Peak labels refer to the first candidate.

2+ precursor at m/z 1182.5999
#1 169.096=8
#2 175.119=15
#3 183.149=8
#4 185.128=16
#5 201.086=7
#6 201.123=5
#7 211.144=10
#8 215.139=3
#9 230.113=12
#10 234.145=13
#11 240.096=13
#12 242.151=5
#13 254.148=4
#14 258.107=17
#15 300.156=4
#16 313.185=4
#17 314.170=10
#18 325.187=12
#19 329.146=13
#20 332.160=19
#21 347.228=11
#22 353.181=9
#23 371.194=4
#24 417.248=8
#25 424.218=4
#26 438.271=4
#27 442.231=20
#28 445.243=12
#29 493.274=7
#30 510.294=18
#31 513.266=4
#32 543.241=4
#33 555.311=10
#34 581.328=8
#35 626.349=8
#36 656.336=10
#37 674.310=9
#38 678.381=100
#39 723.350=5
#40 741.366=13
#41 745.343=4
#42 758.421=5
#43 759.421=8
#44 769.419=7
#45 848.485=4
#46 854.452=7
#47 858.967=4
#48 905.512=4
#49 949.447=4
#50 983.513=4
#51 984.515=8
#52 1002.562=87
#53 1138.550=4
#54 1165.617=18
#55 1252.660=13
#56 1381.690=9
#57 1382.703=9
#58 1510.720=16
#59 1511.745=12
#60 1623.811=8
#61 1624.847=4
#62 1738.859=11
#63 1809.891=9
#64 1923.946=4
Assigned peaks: y6 678.381, y10 1002.562, b4 442.231, int. PAY 332.160, y4 510.294, y11 1165.617, int. EQ 258.107, b2 185.128, y14 1510.720, y12 1252.660, int. AEQ 329.146, b7 741.366, y2 234.145, int. EQ-H2O 240.096, int. PGGL 325.187, int. LPAY 445.243, int. EQ-CO 230.113, y3 347.228, y16 1738.859, b3 314.170, int. LP 211.144, b5 555.311, y17 1809.891, int. EQL-H2O 353.181, y13 M+1 1382.703, y13 1381.690, y5 581.328, b6 626.349, int. LP-CO 183.149, y15 1623.811, int. PA 169.096, y4-NH3 493.274, b8 854.452, int. AE 201.086, int. QL 242.151, int. LS 201.123, y8 848.485, b4-H2O 424.218, b9 983.513, int. QLA 313.185, int. LAD 300.156, y9 905.512, int. EQL 371.194
Proposed peptide: LAEQLADLEESYPGGLPAYLSK
Confidence: confident, 99%
Mods: none
Chemical formula: C107H166N24O36
Monoisotopic mass: 2363.1897 Da
Error: -1.9 ppm
Cleavages seen: 18 of 21
Protein match: UTP-monosaccharide-1-phosphate uridylyltransferase (PHATRDRAFT_23639, B7GCG1)
Location: 130-151
Taxon: Phaeodactylum tricornutum
Order taken from the database: L1-A2, G15-L16, S21-K22

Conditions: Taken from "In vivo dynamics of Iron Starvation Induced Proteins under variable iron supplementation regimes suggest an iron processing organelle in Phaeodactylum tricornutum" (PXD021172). The material is from Phaeodactylum tricornutum. Sample conditions: material: cells. The digest was prepared with trypsin. Tandem mass spectra were obtained on Q Exactive Plus.